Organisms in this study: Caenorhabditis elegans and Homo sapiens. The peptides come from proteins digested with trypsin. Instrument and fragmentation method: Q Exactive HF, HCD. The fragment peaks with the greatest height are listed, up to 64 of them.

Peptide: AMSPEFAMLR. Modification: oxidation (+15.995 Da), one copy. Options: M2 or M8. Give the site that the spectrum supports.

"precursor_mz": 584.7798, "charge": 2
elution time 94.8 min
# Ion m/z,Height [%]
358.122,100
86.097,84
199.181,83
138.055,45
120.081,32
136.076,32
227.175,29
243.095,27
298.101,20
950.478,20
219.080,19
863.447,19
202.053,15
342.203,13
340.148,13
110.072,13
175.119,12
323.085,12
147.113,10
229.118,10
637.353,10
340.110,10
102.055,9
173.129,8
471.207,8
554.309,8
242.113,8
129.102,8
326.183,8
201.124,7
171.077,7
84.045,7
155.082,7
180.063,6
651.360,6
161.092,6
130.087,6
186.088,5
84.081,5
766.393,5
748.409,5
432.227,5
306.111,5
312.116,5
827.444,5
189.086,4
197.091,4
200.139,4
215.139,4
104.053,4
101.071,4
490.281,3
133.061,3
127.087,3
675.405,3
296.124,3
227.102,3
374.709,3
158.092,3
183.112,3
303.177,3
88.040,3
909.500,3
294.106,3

The site is M2, that is, AM(+15.99)SPEFAMLR. Looking at b2 at 219.080, y7 at 863.447 and y8 at 950.478, the match is with M2, not with M8.

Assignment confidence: 99%
Labelled peaks:
y1	175.119
y4	490.281
y5	637.353
y6	766.393
y7	863.447
y7(2+)	432.227
y8	950.478
b2	219.080
b3	306.111
y1-17	158.092
b2-64	155.082
b3-64	242.113
E-18 immonium	84.045
L/I immonium	86.097
E immonium	102.055
M immonium	104.053
F immonium	120.081